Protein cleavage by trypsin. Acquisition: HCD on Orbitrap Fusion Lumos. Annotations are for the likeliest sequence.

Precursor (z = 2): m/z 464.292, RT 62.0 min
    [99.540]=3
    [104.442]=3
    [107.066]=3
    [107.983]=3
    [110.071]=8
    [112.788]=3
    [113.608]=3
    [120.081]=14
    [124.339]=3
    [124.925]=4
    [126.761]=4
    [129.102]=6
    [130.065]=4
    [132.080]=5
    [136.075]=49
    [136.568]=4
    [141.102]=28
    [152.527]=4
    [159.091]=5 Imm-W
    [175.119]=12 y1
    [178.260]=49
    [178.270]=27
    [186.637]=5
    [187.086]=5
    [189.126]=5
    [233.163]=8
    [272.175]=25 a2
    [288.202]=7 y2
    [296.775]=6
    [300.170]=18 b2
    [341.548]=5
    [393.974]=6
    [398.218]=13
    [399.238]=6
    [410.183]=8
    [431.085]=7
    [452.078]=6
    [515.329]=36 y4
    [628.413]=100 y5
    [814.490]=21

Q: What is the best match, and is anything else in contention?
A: WLLNLIR
Match confidence: fairly high